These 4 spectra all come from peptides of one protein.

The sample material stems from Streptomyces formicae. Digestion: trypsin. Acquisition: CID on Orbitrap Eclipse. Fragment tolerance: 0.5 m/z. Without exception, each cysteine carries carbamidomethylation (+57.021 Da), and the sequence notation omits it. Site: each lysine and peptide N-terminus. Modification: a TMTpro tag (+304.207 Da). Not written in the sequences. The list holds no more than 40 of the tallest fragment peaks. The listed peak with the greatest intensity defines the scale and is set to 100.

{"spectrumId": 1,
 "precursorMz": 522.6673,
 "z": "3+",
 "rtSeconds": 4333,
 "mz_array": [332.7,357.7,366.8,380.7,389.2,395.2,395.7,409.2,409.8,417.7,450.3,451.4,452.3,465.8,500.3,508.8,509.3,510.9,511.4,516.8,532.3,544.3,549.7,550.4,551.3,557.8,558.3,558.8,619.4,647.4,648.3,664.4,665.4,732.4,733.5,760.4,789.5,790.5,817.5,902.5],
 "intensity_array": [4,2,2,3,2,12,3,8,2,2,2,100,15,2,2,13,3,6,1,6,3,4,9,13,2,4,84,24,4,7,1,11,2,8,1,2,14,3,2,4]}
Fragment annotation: y1 (451.4) | y2 (550.4) | y3 (664.4) | y4(2+) (389.2) | b3 (532.3) | b4 (619.4) | b5 (732.4) | b6 (789.5) | b6(2+) (395.2) | b7 (902.5) | b9(2+) (558.3) | y3-NH3 (647.4) | y8-H2O(2+) (544.3) | b8(2+) or y7-H2O(2+) (508.8) | y1 M+1 (452.3) | y2 M+1 (551.3) | y3-NH3 M+1 (648.3) | y3 M+1 (665.4) | b5 M+1 (733.5) | b6 M+1 (790.5)
Candidate sequences: {"VGASLGLNVK": 0.99}

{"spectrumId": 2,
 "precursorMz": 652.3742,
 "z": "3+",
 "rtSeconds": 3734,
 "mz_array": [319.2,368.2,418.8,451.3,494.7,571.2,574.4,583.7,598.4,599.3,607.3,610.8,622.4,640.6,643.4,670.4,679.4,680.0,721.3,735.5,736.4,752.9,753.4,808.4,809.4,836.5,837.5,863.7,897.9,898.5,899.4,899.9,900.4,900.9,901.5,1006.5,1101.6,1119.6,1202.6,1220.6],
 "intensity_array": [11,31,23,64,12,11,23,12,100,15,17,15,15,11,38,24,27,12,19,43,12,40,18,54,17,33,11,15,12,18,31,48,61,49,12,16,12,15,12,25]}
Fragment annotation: y1 (451.3) | y2 (598.4) | y3 (735.5) | y3(2+) (368.2) | y4 (836.5) | y4(2+) (418.8) | y7(2+) (574.4) | b3 (622.4) | b4 (721.3) | b5 (808.4) | b7 (1006.5) | b8 (1119.6) | b9 (1220.6) | b9(2+) (610.8) | b10(2+) (679.4) | b11(2+) (752.9) | b7-H2O(2+) (494.7) | b8-H2O (1101.6) | b9-H2O (1202.6) | b10-H2O(2+) (670.4) | y2 M+1 (599.3) | y3 M+1 (736.4) | b5 M+1 (809.4) | y4 M+1 (837.5)
Candidate sequences: {"STEVSPTITHFK": 0.99}

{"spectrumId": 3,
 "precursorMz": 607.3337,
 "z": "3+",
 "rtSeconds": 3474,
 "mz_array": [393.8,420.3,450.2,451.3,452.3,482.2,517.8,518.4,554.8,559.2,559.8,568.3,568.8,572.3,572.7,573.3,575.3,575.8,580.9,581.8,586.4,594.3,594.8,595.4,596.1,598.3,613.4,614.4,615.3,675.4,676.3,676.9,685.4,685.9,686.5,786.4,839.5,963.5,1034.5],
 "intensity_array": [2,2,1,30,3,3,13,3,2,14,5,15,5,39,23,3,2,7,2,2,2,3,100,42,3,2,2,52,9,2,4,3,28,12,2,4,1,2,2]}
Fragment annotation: y1 (451.3) | y2 (614.4) | y4 (786.4) | b4 (675.4) | b6 (963.5) | b6(2+) (482.2) | b7 (1034.5) | b7(2+) (517.8) | b8(2+) (568.3) | b8-H2O(2+) (559.2) | b9-H2O(2+) (594.8) | b10-H2O(2+) (676.3) | y3 or b10(2+) (685.4) | y1 M+1 (452.3) | y2 M+1 (615.3)
Candidate sequences: {"AALDCQATAYK": 0.99}

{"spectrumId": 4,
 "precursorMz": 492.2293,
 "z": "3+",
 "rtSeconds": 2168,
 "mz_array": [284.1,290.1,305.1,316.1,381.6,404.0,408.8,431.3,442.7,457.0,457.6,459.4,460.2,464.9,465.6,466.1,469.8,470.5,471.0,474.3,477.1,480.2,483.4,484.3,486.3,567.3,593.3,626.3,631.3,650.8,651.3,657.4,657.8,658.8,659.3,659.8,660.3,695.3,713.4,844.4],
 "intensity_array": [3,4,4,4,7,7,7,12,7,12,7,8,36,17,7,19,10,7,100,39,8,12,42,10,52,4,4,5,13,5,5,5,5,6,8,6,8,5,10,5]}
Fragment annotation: y2 (290.1) | y5 (631.3) | y5(2+) (316.1) | y6(2+) (381.6) | b3 (626.3) | b4 (713.4) | b5 (844.4) | b8(2+) (593.3) | b9(2+) (650.8) | b4-H2O (695.3) | parent-H2O(3+) (486.3)
Candidate sequences: {"YTGSMM[Oxidation]GHDR": 0.99}

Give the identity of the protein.
Secreted protein (KY5_7565, A0A291QM91).

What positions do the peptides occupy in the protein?
STEVSPTITHFK (66-77), VGASLGLNVK (121-130), AALDCQATAYK (275-285), YTGSMMGHDR (390-399).

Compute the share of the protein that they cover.
43 of 425 residues covered (10%).